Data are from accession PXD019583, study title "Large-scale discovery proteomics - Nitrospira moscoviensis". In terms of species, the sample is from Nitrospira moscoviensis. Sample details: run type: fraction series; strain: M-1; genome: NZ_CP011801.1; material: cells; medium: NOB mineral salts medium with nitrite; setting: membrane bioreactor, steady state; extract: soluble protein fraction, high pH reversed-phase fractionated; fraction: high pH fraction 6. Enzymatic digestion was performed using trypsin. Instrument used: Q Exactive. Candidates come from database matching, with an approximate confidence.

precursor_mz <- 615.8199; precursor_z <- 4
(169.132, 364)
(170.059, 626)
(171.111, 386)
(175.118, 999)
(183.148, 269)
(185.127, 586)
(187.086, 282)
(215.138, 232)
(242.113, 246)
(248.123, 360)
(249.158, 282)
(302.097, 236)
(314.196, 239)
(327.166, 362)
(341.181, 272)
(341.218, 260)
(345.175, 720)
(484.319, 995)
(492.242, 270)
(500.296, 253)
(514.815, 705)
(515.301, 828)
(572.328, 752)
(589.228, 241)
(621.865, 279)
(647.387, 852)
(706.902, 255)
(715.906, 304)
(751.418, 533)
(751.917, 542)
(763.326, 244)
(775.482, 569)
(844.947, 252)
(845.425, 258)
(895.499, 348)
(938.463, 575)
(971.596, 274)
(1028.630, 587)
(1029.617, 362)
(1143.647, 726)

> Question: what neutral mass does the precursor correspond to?
With 1.00728 as the proton mass, (m/z − 1.00728) × 4 = 2459.250 Da.

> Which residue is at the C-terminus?
That is arginine (R).

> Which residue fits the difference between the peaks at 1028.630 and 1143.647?
The distance between the peaks is 115.017, which fits the residue mass of asparagine (N) with deamidation, 115.027.

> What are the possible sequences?
AIDDMNLWATSVN(deam)GPVKYPVIR
Estimated probability: 0.98
Could also be: nothing close

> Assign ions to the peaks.
y1 at 175.118, b2 at 185.127, y4 at 484.319, y9++ at 514.815, y10++ at 572.328, y11++ at 621.865, y5 at 647.387, y13-H2O++ at 706.902, y13++ at 715.906, y14++ at 751.418, y14++ isotope at 751.917, y6 at 775.482, y8 at 971.596, y9 at 1028.630, y10 at 1143.647

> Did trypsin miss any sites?
The enzyme failed to cut after K17, giving a count of 1.

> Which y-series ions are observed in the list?
y1, y4, y5, y6, y8, y9, y10, y11, y13 and y14.

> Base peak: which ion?
The ion at m/z 175.118 is y1, corresponding to the last residue (R), charge 1+.